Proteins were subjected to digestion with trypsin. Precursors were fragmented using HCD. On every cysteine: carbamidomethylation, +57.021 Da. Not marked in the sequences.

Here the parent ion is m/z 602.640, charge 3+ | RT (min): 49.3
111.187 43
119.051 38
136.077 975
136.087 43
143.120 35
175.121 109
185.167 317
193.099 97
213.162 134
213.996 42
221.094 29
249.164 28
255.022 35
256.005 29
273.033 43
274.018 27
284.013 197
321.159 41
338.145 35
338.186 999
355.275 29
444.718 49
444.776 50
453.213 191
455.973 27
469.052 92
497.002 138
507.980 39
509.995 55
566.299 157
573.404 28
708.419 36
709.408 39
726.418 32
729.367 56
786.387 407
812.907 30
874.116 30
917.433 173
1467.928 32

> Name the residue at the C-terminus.
It is arginine (R).

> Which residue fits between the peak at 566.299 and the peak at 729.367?
A gap of 163.068 fits tyrosine (Y), residue mass 163.063.

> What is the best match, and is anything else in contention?
LVGLQNTYMGYLDYR, firm

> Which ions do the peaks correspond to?
| m/z | ion |
|---|---|
| 338.19 | y2 |
| 136.08 | immonium Y |
| 786.39 | y6 |
| 185.17 | a2 |
| 453.21 | y3 |
| 917.43 | y7 |
| 566.30 | y4 |
| 213.16 | b2 |
| 175.12 | y1 |
| 193.10 | internal GY-CO |
| 729.37 | y5 |
| 321.16 | y2-NH3 |
| 708.42 | b7-H2O |
| 726.42 | b7 |
| 221.09 | internal GY |

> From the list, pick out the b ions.
b2 and b7.

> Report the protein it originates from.
Glycosyltransferase 8 domain-containing protein 2 (GLT8D2, Q9H1C3), residues 196 to 210.